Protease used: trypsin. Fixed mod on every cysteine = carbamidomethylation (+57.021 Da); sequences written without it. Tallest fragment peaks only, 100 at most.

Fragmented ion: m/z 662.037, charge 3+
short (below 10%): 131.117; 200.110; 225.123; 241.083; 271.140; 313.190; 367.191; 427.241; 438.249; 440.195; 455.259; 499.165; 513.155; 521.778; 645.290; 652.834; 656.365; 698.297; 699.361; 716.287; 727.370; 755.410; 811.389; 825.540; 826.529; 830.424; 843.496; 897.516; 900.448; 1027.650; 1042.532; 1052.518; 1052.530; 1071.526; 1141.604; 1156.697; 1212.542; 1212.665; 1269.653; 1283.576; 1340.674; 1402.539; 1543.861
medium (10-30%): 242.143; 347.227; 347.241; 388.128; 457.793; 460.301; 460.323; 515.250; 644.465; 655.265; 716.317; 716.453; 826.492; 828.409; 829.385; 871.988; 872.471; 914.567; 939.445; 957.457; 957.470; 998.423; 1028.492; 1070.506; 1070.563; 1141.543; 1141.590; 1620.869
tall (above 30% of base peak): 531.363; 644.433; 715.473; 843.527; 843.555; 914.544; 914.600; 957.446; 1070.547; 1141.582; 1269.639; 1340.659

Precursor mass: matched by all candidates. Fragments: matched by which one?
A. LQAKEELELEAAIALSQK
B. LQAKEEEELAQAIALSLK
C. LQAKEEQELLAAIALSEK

Result: B, LQAKEEEELAQAIALSLK.

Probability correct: 0.99
Peak identities: {"y3": 347.227, "y6": 644.433, "y7": 715.473, "y8": 843.527, "y9": 914.567, "y9++": 457.793, "y10": 1027.650, "y11": 1156.697, "y16++": 871.988, "b3": 313.190, "b6": 699.361, "b7": 828.409, "b8": 957.457, "b9": 1070.547, "b10": 1141.582, "b11": 1269.639, "b12": 1340.674, "b13++": 727.370, "y8-NH3": 826.492, "b2-NH3": 225.123, "b7-NH3": 811.389, "b8-H2O": 939.445, "b9-H2O": 1052.530, "b15-NH3": 1620.869, "precursor-NH3+++": 656.365, "int. AQA": 271.140}